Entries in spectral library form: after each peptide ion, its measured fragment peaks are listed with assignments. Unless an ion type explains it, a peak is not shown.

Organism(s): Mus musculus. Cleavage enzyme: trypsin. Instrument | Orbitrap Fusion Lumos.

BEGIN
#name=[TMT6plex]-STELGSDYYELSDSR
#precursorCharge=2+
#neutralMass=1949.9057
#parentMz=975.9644
m/z	Rel. Int.	Ion
136.076	0.242	immonium Y
158.093	0.065	y1-NH3
175.119	0.124	y1
230.171	1.000	tag ion
245.125	0.060	y2-NH3
262.152	0.420	y2
289.208	0.039	a1
317.203	0.057	b1
418.250	0.047	b2
519.299	0.052	a3
547.294	0.128	b3
577.295	0.036	y5
660.378	0.043	b4
717.396	0.037	b5
919.460	0.173	b7
1032.467	0.091	y8
END
How sure: very strong

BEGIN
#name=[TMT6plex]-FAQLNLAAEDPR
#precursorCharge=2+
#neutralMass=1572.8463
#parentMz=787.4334
m/z	Rel. Int.	Ion
120.081	0.034	immonium F
157.109	0.016	y1-H2O
158.093	0.048	y1-NH3
175.119	0.334	y1
213.087	0.017	int DP
228.135	0.017	int LN
230.171	0.388	tag ion
254.162	0.038	y2-H2O
255.146	0.085	y2-NH3
272.172	1.000	y2
349.244	0.054	a1
377.240	0.108	b1
420.282	0.024	a2
448.276	0.085	b2
548.340	0.035	a3
576.335	0.186	b3
661.425	0.026	a4
689.419	0.078	b4
803.463	0.153	b5
888.551	0.018	a6
916.547	0.053	b6
987.584	0.034	b7
1058.622	0.014	b8
1302.688	0.026	b10
END
How sure: very strong

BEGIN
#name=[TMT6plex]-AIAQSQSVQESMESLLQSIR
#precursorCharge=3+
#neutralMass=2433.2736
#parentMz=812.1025
m/z	Rel. Int.	Ion
158.093	0.101	y1-NH3
175.119	0.514	y1
198.088	0.271	int QS-H2O
201.123	0.110	int SL
216.098	0.185	int QS
219.080	0.104	int SM
230.170	0.438	tag ion
240.098	0.112	int QE-H2O
258.109	0.221	int QE
271.177	0.101	y2-NH3
288.203	0.126	y2
301.208	0.404	b1
375.236	0.327	y3
386.296	0.144	a2
414.292	0.758	b2
485.329	0.910	b3
503.294	0.247	y4
585.392	0.222	a4
613.388	1.000	b4
616.378	0.359	y5
672.425	0.105	a5
682.408	0.150	b5-H2O
700.420	0.499	b5
729.462	0.143	y6
816.494	0.453	y7
828.478	0.350	b6
887.515	0.129	a7
897.499	0.521	b7-H2O
915.511	0.528	b7
945.537	0.385	y8
996.568	0.131	b8-H2O
997.569	0.134	b8-H2O M+1
1014.577	0.208	b8
1076.577	0.157	y9
1163.609	0.301	y10
1164.609	0.348	y10 M+1
1292.651	0.205	y11
1293.654	0.226	y11 M+1
1403.687	0.151	y12-NH3
1420.710	0.148	y12
1421.711	0.155	y12 M+1
END
How sure: very strong